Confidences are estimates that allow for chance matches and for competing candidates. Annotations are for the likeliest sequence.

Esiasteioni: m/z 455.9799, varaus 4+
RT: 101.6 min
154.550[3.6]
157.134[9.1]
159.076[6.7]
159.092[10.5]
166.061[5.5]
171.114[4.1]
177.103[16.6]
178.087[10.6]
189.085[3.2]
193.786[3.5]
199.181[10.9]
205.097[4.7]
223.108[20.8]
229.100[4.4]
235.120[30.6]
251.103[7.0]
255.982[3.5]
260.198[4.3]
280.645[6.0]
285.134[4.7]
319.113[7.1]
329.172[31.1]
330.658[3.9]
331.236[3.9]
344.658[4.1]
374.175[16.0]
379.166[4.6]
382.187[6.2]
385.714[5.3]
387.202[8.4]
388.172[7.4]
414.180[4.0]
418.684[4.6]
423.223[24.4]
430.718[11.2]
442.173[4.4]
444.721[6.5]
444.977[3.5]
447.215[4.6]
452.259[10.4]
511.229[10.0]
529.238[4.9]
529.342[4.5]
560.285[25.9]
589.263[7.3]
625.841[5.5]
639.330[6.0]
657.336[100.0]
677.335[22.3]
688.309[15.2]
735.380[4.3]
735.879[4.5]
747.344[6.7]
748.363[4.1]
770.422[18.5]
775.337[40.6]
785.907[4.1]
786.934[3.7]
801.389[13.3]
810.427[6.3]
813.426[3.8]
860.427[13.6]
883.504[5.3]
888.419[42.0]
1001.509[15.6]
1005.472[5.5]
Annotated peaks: 159.092 W immonium; 223.108 a2+; 251.103 b2+; 280.645 y4++; 329.172 y5++; 382.187 PHF internal; 385.714 y6++; 414.180 HFE internal; 423.223 y3+; 511.229 PHFE internal; 560.285 y4+; 639.330 y5-H2O+; 657.336 y5+; 735.380 y11++; 735.879 y11++ iso1; 770.422 y6+; 785.907 y12++; 883.504 y7+
Interpretation: YSTDREWILPHFEK (confidence 99%)
Modifications: none; Molecular formula: C85H121N21O24; Error: +0.6 ppm; Share of listed intensity explained: 40%; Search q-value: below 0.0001; Protein match: Spermatogenesis-associated protein 20-like TRX domain-containing protein (aq_2146, O67902); Location: 255-268; Precursor neutral mass: 1819.890 Da; Order taken from the database: Y1-S2, D4-W7, F12-K14

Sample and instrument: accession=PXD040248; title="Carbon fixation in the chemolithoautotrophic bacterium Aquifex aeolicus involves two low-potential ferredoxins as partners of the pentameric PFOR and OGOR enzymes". Organism: Aquifex aeolicus. Conditions of this sample: strain: VF5; material: cells; medium: SME mineral medium with H2/CO2 and thiosulfate; time: late exponential phase; extract: soluble fraction. Proteins were cut into peptides with trypsin. Recorded with HCD fragmentation (instrument: Q Exactive).